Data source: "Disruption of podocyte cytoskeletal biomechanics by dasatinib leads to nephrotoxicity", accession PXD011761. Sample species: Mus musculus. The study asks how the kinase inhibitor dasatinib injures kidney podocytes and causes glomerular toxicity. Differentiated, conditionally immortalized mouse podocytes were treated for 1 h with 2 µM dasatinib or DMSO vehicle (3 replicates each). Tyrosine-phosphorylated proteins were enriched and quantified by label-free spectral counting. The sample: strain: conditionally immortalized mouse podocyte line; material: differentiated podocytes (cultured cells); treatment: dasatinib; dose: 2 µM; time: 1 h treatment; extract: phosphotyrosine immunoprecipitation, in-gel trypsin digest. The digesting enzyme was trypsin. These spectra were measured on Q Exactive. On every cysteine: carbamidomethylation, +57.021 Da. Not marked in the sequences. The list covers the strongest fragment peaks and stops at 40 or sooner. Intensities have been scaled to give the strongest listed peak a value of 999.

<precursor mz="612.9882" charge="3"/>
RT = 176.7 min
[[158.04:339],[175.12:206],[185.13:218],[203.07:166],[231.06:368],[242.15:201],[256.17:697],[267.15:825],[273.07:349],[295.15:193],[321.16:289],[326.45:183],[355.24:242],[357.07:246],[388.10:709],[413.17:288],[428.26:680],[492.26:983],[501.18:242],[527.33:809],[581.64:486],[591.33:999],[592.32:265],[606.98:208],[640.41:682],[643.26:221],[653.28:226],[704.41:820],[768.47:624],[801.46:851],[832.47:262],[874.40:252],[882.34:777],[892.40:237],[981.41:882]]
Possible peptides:
#1 EKDGEFSVLQLVGM(ox)LR | probable
Chemical formula: C80H133N21O26S
Theoretical neutral mass: 1835.9451 Da
Error: -1.3 ppm
Share of listed intensity explained: 46%
Cleavages seen: 6 of 15
From protein: Ephrin type-A receptor 2 (Epha2, Q03145)
Position in protein: 707-722
Taxon: Mus musculus
Interpreted peaks: 175.12 [y1], 355.24 [int. LQL], 413.17 [b4-NH3], 428.26 [y4-CH4SO], 492.26 [y4], 527.33 [y5-CH4SO], 591.33 [y5], 606.98 [prec-H2O^3], 640.41 [y6-CH4SO], 704.41 [y6], 768.47 [y7-CH4SO], 832.47 [y7], 874.40 [b8-H2O], 892.40 [b8]